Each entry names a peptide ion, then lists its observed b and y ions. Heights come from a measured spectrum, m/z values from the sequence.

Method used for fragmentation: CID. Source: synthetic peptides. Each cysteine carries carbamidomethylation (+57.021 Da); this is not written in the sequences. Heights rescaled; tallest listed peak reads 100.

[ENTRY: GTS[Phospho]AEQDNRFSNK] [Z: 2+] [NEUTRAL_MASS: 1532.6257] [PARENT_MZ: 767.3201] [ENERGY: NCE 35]
|m/e|INTENSITY|assignment|
|---:|---:|---:|
|261.16|3|y2|
|348.19|3|y3|
|440.72|2|y7(2+)|
|495.26|6|y4|
|504.75|2|y8(2+)|
|526.15|8|b5|
|569.27|8|y9(2+)|
|593.73|4|b10(2+)|
|604.79|100|y10(2+)|
|637.25|19|b11(2+)|
|651.36|7|y5|
|654.21|14|b6|
|688.29|30|y11(2+)|
|694.27|15|b12(2+)|
|738.81|3|y12(2+)|
|880.43|10|y7|
|883.28|1|b8|
|1008.49|14|y8|
|1039.38|4|b9|
|1137.53|5|y9|
|1186.45|5|b10|
|1208.57|12|y10|
|1273.48|1|b11|
|1387.53|5|b12|
$$$$

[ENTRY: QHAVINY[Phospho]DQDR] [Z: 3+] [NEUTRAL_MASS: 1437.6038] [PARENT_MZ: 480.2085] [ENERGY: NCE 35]
|m/e|INTENSITY|assignment|
|---:|---:|---:|
|169.08|1|b3(2+)|
|175.12|7|y1|
|209.61|3|y3(2+)|
|218.62|6|b4(2+)|
|266.12|3|b2|
|267.12|5|y4(2+)|
|275.16|4|b5(2+)|
|290.15|12|y2|
|332.18|14|b6(2+)|
|337.16|2|b3|
|388.63|19|y5(2+)|
|418.20|26|y3|
|436.23|26|b4|
|445.66|100|y6(2+)|
|453.70|36|b7(2+)|
|502.20|33|y7(2+)|
|511.21|15|b8(2+)|
|533.23|34|y4|
|549.31|29|b5|
|551.73|6|y8(2+)|
|575.24|5|b9(2+)|
|587.25|5|y9(2+)|
|632.75|3|b10(2+)|
|655.78|4|y10(2+)|
|663.36|8|b6|
|776.26|23|y5|
|890.30|7|y6|
$$$$

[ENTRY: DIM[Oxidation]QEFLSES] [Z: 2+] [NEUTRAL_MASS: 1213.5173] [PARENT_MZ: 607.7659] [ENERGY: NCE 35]
|m/e|INTENSITY|assignment|
|---:|---:|---:|
|229.12|10|b2|
|235.09|10|y2|
|322.12|26|y3|
|376.15|12|b3|
|435.21|57|y4|
|504.21|12|b4|
|582.28|86|y5|
|633.25|79|b5|
|711.32|14|y6|
|780.32|100|b6|
|839.38|12|y7|
|893.41|86|b7|
|980.44|26|b8|
|986.41|10|y8|
|1109.48|10|b9|
$$$$

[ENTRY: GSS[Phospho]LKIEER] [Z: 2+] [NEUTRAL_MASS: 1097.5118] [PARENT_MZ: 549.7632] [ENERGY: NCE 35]
|m/e|INTENSITY|assignment|
|---:|---:|---:|
|175.12|20|y1|
|273.65|5|y4(2+)|
|277.12|2|b5(2+)|
|304.16|100|y2|
|312.06|9|b3|
|337.70|8|y5(2+)|
|394.24|54|y6(2+)|
|398.19|5|b7(2+)|
|425.14|3|b4|
|433.20|26|y3|
|462.71|16|b8(2+)|
|477.74|27|y7(2+)|
|521.25|18|y8(2+)|
|546.29|1|y4|
|553.24|2|b5|
|666.32|11|b6|
|674.38|29|y5|
|787.47|77|y6|
|795.36|36|b7|
|924.41|12|b8|
$$$$

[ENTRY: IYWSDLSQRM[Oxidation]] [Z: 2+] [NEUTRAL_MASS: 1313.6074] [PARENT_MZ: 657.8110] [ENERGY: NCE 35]
|m/e|INTENSITY|assignment|
|---:|---:|---:|
|277.15|23|b2|
|322.15|17|y2|
|450.21|24|y3|
|463.23|14|b3|
|519.74|100|y8(2+)|
|537.24|75|y4|
|550.27|10|b4|
|575.29|7|b9(2+)|
|601.27|18|y9(2+)|
|650.33|23|y5|
|665.29|8|b5|
|765.36|33|y6|
|778.38|26|b6|
|852.39|60|y7|
|865.41|7|b7|
|993.47|8|b8|
|1038.47|67|y8|
|1149.57|18|b9|
|1201.53|2|y9|
$$$$

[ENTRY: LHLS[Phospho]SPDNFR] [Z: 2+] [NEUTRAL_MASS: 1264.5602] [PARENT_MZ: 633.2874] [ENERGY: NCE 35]
|m/e|INTENSITY|assignment|
|---:|---:|---:|
|251.15|100|b2|
|322.19|8|y2|
|358.16|3|b6(2+)|
|364.23|52|b3|
|368.17|2|y6(2+)|
|415.68|23|b7(2+)|
|436.23|25|y3|
|451.67|2|y7(2+)|
|472.70|1|b8(2+)|
|508.22|2|y8(2+)|
|531.23|8|b4|
|546.23|4|b9(2+)|
|551.26|7|y4|
|576.75|57|y9(2+)|
|618.26|13|b5|
|648.31|37|y5|
|715.32|2|b6|
|735.34|33|y6|
|830.34|12|b7|
|902.34|34|y7|
|944.39|4|b8|
|1015.42|34|y8|
|1091.46|3|b9|
$$$$